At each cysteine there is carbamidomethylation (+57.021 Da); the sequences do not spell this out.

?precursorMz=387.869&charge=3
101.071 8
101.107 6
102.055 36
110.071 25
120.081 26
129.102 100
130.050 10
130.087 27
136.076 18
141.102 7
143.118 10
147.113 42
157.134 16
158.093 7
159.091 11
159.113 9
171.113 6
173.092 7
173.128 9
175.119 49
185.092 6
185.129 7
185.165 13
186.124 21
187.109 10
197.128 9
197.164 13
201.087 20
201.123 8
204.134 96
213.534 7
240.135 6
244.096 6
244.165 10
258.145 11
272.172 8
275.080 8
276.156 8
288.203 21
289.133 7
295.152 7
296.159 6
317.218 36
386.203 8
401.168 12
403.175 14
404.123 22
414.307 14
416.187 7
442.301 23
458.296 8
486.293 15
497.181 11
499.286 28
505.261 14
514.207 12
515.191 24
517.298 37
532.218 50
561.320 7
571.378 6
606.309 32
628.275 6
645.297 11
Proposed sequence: KCNEIEAIGK, 0.99
Modifications: only the fixed ones; Chemical formula: C48H84N14O17S; Monoisotopic mass: 1160.5860 Da; Intensity explained: 52%; Protein: FZ domain-containing protein (DPMN_184163, A0A9D4DKD5); Location: 420-429
Fragment matches:
101.071 8 ?
101.107 6 a1
102.055 36 E immonium
110.071 25 ?
120.081 26 ?
129.102 100 y1-H2O
130.050 10 ?
130.087 27 y1-NH3
136.076 18 ?
141.102 7 ?
143.118 10 ?
147.113 42 y1
157.134 16 ?
158.093 7 ?
159.091 11 ?
159.113 9 y3^2+
171.113 6 ?
173.092 7 ?
173.128 9 ?
175.119 49 ?
185.092 6 ?
185.129 7 ?
185.165 13 ?
186.124 21 y2-H2O
187.109 10 y2-NH3
197.128 9 ?
197.164 13 ?
201.087 20 ?
201.123 8 ?
204.134 96 y2
213.534 7 ?
240.135 6 ?
244.096 6 ?
244.165 10 ?
258.145 11 ?
272.172 8 ?
275.080 8 ?
276.156 8 ?
288.203 21 ?
289.133 7 b2
295.152 7 ?
296.159 6 ?
317.218 36 y3
386.203 8 ?
401.168 12 ?
403.175 14 b3
404.123 22 int CNE
414.307 14 ?
416.187 7 ?
442.301 23 ?
458.296 8 ?
486.293 15 ?
497.181 11 ?
499.286 28 y5-H2O
505.261 14 ?
514.207 12 b4-H2O
515.191 24 b4-NH3
517.298 37 y5
532.218 50 b4
561.320 7 ?
571.378 6 ?
606.309 32 ?
628.275 6 b5-NH3
645.297 11 b5

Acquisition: Organism: Dreissena rostriformis bugensis. Conditions of this sample: material: digestive gland. Proteins were subjected to digestion with trypsin. The peptides were measured on Q Exactive HF-X.